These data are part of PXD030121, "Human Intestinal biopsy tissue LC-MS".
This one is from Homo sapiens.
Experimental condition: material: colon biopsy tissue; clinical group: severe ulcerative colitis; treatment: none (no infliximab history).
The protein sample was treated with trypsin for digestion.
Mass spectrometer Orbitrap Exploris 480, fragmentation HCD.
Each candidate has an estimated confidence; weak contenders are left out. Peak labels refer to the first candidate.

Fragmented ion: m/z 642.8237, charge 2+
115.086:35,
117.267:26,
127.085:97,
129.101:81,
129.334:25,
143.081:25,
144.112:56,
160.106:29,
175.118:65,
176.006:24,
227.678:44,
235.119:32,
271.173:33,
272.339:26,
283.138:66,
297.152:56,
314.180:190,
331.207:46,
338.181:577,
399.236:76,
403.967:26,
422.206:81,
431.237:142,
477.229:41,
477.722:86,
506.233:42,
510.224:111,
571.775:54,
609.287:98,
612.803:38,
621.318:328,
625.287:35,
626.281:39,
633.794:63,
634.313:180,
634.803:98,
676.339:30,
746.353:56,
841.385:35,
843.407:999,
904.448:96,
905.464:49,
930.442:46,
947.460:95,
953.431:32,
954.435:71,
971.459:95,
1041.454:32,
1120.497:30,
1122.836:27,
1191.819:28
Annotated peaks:
* 175.118 = y1
* 338.181 = y2
* 510.224 = y4
* 609.287 = y5
* 746.353 = y6
* 843.407 = y7
* 422.206 = y7 2+
* 971.459 = y8
* 571.775 = y9 2+
* 143.081 = b2
* 314.180 = b3
* 676.339 = b6
* 947.460 = b9
* 954.435 = y8-NH3
* 477.229 = y8-H2O 2+
* 477.722 = y8-NH3 2+
* 297.152 = b3-NH3
* 930.442 = b9-NH3
* 115.086 = a2
* 634.313 = p-NH3 2+
* 235.119 = int. PH
* 506.233 = int. PHVGD
Putative IDs: {"AAK[Carbamyl]QPHVGDYR": "very likely"}
Formula: C55H85N19O17
Backbone bonds with an ion: 8 of 10